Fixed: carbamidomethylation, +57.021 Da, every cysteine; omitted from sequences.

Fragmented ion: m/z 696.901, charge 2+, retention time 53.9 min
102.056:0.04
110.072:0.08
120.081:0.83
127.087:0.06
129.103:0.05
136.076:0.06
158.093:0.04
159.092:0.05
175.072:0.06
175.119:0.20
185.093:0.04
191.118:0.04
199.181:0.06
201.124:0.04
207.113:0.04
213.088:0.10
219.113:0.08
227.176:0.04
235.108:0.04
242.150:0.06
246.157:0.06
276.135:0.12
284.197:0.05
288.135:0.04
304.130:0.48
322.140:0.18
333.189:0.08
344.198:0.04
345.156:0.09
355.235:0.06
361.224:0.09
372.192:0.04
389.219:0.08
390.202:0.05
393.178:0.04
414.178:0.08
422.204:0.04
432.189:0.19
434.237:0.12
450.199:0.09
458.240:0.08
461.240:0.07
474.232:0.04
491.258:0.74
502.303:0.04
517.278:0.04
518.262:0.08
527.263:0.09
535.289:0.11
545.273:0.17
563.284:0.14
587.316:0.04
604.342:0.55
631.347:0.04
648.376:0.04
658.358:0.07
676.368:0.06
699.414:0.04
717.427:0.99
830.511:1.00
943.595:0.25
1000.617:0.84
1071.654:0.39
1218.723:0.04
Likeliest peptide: SSFAGLIILGTSAR 0.99
PTMs: none | Chemical formula: C62H105N17O19 | Monoisotopic mass: 1391.7773 Da | Matched intensity: 86% | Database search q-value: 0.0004 | Protein match: Lipoprotein SmpA/OmlA domain-containing protein (NITINOP_3325, A0A0S4KY91) | Measured neutral mass: 1391.787 Da
Interpreted peaks:
102.056:0.04 "unassigned"
110.072:0.08 "unassigned"
120.081:0.83 "immonium F"
127.087:0.06 "unassigned"
129.103:0.05 "unassigned"
136.076:0.06 "unassigned"
158.093:0.04 "y1-NH3"
159.092:0.05 "unassigned"
175.072:0.06 "b2"
175.119:0.20 "y1"
185.093:0.04 "unassigned"
191.118:0.04 "int FA-CO"
199.181:0.06 "int LI-CO"
201.124:0.04 "unassigned"
207.113:0.04 "int SF-CO"
213.088:0.10 "unassigned"
219.113:0.08 "int FA"
227.176:0.04 "int LI"
235.108:0.04 "int SF"
242.150:0.06 "int AGL"
246.157:0.06 "y2"
276.135:0.12 "int FAG"
284.197:0.05 "int GLI"
288.135:0.04 "unassigned"
304.130:0.48 "b3-H2O"
322.140:0.18 "b3"
333.189:0.08 "y3"
344.198:0.04 "unassigned"
345.156:0.09 "unassigned"
355.235:0.06 "int AGLI"
361.224:0.09 "unassigned"
372.192:0.04 "unassigned"
389.219:0.08 "int FAGL"
390.202:0.05 "unassigned"
393.178:0.04 "b4"
414.178:0.08 "unassigned"
422.204:0.04 "a5"
432.189:0.19 "b5-H2O"
434.237:0.12 "y4"
450.199:0.09 "b5"
458.240:0.08 "unassigned"
461.240:0.07 "unassigned"
474.232:0.04 "y5-NH3"
491.258:0.74 "y5"
502.303:0.04 "unassigned"
517.278:0.04 "unassigned"
518.262:0.08 "unassigned"
527.263:0.09 "unassigned"
535.289:0.11 "a6"
545.273:0.17 "b6-H2O"
563.284:0.14 "b6"
587.316:0.04 "y6-NH3"
604.342:0.55 "y6"
631.347:0.04 "unassigned"
648.376:0.04 "a7"
658.358:0.07 "b7-H2O"
676.368:0.06 "b7"
699.414:0.04 "y7-H2O"
717.427:0.99 "y7"
830.511:1.00 "y8"
943.595:0.25 "y9"
1000.617:0.84 "y10"
1071.654:0.39 "y11"
1218.723:0.04 "y12"

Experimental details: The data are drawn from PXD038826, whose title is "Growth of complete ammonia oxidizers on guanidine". Biological source: Candidatus Nitrospira inopinata. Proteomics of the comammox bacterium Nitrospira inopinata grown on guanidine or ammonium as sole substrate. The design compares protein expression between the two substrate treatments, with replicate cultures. Enzyme used for proteolysis: trypsin. Fragment spectra were generated by HCD and measured on Q Exactive HF.